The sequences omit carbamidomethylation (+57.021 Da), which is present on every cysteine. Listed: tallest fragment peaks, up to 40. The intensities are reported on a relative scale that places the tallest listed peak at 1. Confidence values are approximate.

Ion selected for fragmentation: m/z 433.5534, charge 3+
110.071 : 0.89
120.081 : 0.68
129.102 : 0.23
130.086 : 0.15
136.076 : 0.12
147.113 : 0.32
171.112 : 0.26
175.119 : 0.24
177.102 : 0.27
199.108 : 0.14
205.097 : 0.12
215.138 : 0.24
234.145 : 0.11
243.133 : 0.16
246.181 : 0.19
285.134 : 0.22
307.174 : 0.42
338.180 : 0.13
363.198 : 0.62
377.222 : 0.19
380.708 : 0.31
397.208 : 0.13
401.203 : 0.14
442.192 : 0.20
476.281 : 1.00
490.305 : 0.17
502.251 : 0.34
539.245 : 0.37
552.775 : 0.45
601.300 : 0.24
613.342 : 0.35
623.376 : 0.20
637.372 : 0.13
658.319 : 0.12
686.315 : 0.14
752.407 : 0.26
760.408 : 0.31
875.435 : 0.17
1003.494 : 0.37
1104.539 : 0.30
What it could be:
1. PPTGADFHITSR (very high)
Modified residues: none
Molecular formula: C57H87N17O18
Theoretical neutral mass: 1297.6415 Da
Explained intensity: 77%
Backbone bonds with an ion: 9 of 11
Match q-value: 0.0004
Cleavage: one end was not made by the enzyme
Peak assignments:
- y4, 476.281
- Imm-H, 110.071
- Imm-F, 120.081
- y3, 363.198
- y10^2, 552.775
- y5^2, 307.174
- b6, 539.245
- y9, 1003.494
- y5, 613.342
- y9^2, 502.251
- y6, 760.408
- y6^2, 380.708
- y10, 1104.539
- b2-18, 177.102
- int. PT-28, 171.112
- int. IT, 215.138
- y11^2, 601.300
- y1, 175.119
- int. FH, 285.134
- int. PTGAD, 442.192
- y7, 875.435
- int. PT, 199.108
- b7, 686.315
- y11^3, 401.203
- a7, 658.319

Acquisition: Proteins were subjected to digestion with trypsin. The spectra were recorded with HCD fragmentation.